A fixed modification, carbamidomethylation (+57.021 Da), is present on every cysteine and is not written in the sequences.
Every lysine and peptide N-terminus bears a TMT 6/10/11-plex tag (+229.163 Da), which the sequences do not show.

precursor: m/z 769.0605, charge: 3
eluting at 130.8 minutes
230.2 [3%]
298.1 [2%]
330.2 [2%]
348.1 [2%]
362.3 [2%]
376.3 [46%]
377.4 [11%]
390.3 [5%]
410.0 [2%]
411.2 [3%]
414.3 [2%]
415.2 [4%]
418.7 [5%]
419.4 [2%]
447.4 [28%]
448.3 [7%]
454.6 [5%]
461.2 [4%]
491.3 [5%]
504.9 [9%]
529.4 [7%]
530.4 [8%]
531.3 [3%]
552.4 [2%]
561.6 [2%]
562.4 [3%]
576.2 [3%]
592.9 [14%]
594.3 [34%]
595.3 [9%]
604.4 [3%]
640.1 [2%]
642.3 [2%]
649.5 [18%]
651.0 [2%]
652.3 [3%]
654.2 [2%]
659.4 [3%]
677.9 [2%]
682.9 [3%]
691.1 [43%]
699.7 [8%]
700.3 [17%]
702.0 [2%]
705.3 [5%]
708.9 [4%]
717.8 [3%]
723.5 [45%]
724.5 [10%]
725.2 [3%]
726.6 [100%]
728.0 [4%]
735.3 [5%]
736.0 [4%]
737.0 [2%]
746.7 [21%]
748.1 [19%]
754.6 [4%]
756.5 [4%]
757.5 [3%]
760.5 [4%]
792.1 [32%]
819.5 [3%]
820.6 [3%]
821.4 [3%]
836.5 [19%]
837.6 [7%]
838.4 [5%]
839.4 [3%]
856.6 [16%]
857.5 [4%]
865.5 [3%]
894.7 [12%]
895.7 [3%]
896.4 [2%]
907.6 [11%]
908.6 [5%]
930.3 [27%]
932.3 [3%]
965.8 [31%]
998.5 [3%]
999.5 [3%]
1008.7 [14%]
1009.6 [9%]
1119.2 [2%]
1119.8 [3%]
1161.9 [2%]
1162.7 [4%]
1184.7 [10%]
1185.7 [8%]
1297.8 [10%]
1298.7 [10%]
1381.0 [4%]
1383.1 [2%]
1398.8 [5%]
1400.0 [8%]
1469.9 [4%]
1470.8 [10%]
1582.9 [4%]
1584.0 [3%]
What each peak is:
m/z 376.3: y1+
m/z 447.4: y2+
m/z 594.3: y3+
m/z 836.5: y5+
m/z 907.6: y6+
m/z 1008.7: y7+
m/z 504.9: y7++
m/z 561.6: y8++
m/z 998.5: b6+
m/z 592.9: b8++
m/z 1297.8: b9+
m/z 649.5: b9++
m/z 1398.8: b10+
m/z 700.3: b10++
m/z 1469.9: b11+
m/z 856.6: b13++
m/z 930.3: b14++
m/z 965.8: b15++
m/z 819.5: y5-NH3+
m/z 821.4: b5-NH3+
m/z 691.1: b10-H2O++
m/z 726.6: b11-H2O++
m/z 723.5: y4+ or b4+
m/z 792.1: y12++ or b12++
m/z 377.4: y1+ M+1
m/z 448.3: y2+ M+1
m/z 595.3: y3+ M+1
m/z 837.6: y5+ M+1
m/z 908.6: y6+ M+1
m/z 1009.6: y7+ M+1
Top hit: QFFADCGEITALEM(ox)AK (very strong)
Mods: oxidation on M14; Monoisotopic mass: 2304.1536 Da; Mass error: +2.6 ppm; Intensity explained: 65%; Cleavages seen: 8 of 15; Protein match: RNA binding protein (PAPYR_1901, A0ABQ8UYD9); Position in protein: 130-145; Taxon: Paratrimastix pyriformis; Residues the ladder does not order: Q1-C6, G7-E8, L12-E13

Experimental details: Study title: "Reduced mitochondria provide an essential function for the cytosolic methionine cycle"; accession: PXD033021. Species sampled: Paratrimastix pyriformis. Conditions of this sample: material: cells; tmt channels: differential centrifugation subcellular fractions (LOPIT). The sample was digested using trypsin. Recorded with CID fragmentation (instrument: Orbitrap Fusion). Fragment m/z values are accurate only to about 0.5.